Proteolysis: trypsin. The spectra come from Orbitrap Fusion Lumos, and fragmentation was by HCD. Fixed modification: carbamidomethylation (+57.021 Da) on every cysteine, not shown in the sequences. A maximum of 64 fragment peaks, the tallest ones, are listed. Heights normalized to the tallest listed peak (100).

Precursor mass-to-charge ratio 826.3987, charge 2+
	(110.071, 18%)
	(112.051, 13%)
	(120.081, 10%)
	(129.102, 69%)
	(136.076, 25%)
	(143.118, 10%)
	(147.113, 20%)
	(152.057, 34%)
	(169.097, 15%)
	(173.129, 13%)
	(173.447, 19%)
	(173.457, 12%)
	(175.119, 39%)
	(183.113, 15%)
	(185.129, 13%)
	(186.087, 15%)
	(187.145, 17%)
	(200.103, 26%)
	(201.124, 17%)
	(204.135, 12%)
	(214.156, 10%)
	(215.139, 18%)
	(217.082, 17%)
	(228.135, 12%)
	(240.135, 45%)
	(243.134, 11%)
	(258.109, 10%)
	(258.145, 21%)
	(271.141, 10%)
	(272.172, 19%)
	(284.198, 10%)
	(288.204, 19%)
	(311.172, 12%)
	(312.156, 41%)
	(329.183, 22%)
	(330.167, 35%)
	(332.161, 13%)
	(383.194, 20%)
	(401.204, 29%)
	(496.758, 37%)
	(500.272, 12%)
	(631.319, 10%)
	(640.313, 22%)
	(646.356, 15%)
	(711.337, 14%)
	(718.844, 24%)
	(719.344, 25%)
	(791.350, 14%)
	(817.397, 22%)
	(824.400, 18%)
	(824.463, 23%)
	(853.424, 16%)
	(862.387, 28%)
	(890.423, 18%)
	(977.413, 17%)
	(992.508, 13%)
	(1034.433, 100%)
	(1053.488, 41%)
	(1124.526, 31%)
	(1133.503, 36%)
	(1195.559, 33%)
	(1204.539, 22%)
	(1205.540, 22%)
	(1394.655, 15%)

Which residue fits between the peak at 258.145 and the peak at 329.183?
For a gap of 71.038, the match is alanine (A), with residue mass 71.037.

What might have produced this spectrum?
  EKAQAAYDEAASEIR, firm, 99%

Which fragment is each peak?
immonium Y at 136.076, y1 at 175.119, b2-H2O at 240.135, b2 at 258.145, AQA internal at 271.141, y2 at 288.204, b3-H2O at 311.172, b3-NH3 at 312.156, b3 at 329.183, SEI internal at 330.167, ASEI internal at 401.204, y6 at 646.356, prec-H2O²⁺ at 817.397, y8 at 890.423, y9 at 1053.488, y10 at 1124.526, y11 at 1195.559, y13 at 1394.655